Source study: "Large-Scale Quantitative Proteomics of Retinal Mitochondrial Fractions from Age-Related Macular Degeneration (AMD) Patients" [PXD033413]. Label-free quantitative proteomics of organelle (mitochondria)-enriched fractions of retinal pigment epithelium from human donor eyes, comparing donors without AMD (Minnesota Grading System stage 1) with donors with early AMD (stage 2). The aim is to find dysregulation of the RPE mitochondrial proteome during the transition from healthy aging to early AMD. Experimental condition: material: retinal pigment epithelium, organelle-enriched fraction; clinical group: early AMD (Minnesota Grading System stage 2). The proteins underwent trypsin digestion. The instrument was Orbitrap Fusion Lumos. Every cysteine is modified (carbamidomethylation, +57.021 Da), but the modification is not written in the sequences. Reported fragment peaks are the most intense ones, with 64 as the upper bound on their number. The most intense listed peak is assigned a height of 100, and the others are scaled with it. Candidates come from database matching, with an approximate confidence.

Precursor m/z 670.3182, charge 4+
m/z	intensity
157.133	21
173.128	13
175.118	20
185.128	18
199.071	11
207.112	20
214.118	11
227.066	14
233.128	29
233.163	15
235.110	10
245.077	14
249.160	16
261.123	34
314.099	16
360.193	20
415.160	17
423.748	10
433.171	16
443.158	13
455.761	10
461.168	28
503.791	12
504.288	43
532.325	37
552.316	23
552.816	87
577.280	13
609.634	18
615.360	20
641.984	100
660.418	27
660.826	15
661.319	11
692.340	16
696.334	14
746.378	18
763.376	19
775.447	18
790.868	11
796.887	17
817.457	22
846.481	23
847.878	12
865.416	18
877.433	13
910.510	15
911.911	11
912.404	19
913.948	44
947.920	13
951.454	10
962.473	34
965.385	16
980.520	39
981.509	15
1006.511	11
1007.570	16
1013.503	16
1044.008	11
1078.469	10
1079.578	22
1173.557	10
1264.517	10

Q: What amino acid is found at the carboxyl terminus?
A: R, arginine.

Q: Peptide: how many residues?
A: Length: 23 residues.

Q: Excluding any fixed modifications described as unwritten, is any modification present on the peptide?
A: No reportable modification.

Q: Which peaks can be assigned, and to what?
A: 175.12 is y1 | 227.07 is b2-H2O | 245.08 is b2 | 314.10 is b3-H2O | 423.75 is y7^2+ | 461.17 is b4-H2O | 532.33 is y4 | 577.28 is y15^3+ | 609.63 is y16^3+ | 641.98 is y17^3+ | 660.42 is y5 | 696.33 is y18^3+ | 775.45 is y6 | 796.89 is y14^2+ | 846.48 is y7 | 865.42 is y15^2+ | 913.95 is y16^2+ | 962.47 is y17^2+ | 1044.01 is y18^2+

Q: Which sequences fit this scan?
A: EDSFLYPPHSCEEAGLADKPLFR
Certainty: 0.99

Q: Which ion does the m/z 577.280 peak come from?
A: m/z 577.280 = y15^3+; the last 15 residues (HSCEEAGLADKPLFR), charge 3+.

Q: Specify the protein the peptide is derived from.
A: Multiple PDZ domain protein (MPDZ, O75970), residues 800 to 822.